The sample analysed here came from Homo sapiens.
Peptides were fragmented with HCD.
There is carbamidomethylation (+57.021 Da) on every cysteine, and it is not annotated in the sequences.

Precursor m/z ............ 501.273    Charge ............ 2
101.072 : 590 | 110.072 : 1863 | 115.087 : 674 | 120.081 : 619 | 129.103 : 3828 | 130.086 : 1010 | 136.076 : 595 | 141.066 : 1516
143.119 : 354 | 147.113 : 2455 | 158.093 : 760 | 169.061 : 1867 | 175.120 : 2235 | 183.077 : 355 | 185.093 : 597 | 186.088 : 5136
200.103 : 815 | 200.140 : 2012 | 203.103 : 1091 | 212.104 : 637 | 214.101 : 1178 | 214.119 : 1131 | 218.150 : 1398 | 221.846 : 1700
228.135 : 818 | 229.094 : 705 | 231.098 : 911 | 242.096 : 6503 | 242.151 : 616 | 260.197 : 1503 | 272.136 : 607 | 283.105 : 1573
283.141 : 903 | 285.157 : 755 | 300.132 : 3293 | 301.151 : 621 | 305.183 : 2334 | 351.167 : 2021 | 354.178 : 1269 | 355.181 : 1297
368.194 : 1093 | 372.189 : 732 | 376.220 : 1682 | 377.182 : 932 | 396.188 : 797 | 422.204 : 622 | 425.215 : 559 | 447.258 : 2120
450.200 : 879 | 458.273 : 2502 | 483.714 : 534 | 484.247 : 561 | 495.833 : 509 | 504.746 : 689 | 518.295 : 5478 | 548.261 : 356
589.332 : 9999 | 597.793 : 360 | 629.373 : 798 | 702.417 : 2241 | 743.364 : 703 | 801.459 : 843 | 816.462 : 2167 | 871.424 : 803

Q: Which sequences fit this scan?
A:
#1 ANNLAAAASAK (99%)

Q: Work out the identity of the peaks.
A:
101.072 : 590 n/a | 110.072 : 1863 n/a | 115.087 : 674 n/a | 120.081 : 619 n/a | 129.103 : 3828 y(1)-H2O | 130.086 : 1010 y(1)-NH3 | 136.076 : 595 n/a | 141.066 : 1516 n/a
143.119 : 354 n/a | 147.113 : 2455 y(1) | 158.093 : 760 a(2) | 169.061 : 1867 b(2)-NH3 | 175.120 : 2235 n/a | 183.077 : 355 n/a | 185.093 : 597 n/a | 186.088 : 5136 b(2)
200.103 : 815 n/a | 200.140 : 2012 y(2)-H2O | 203.103 : 1091 n/a | 212.104 : 637 n/a | 214.101 : 1178 n/a | 214.119 : 1131 AAA internal | 218.150 : 1398 y(2) | 221.846 : 1700 n/a
228.135 : 818 NL internal | 229.094 : 705 NN internal | 231.098 : 911 n/a | 242.096 : 6503 n/a | 242.151 : 616 n/a | 260.197 : 1503 n/a | 272.136 : 607 a(3) | 283.105 : 1573 b(3)-NH3
283.141 : 903 n/a | 285.157 : 755 AAAA internal | 300.132 : 3293 b(3) | 301.151 : 621 AAAS internal | 305.183 : 2334 y(3) | 351.167 : 2021 n/a | 354.178 : 1269 n/a | 355.181 : 1297 n/a
368.194 : 1093 n/a | 372.189 : 732 n/a | 376.220 : 1682 y(4) | 377.182 : 932 n/a | 396.188 : 797 b(4)-NH3 | 422.204 : 622 n/a | 425.215 : 559 n/a | 447.258 : 2120 y(5)
450.200 : 879 n/a | 458.273 : 2502 n/a | 483.714 : 534 n/a | 484.247 : 561 n/a | 495.833 : 509 n/a | 504.746 : 689 n/a | 518.295 : 5478 y(6) | 548.261 : 356 n/a
589.332 : 9999 y(7) | 597.793 : 360 n/a | 629.373 : 798 n/a | 702.417 : 2241 y(8) | 743.364 : 703 n/a | 801.459 : 843 n/a | 816.462 : 2167 y(9) | 871.424 : 803 n/a

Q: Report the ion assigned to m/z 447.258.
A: m/z 447.258: y(5), the last 5 residues (AASAK), charge 1+.

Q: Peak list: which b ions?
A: b2 and b3.

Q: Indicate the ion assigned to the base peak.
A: Identity of m/z 589.332: y(7) - the last 7 residues (AAAASAK), charge 1+.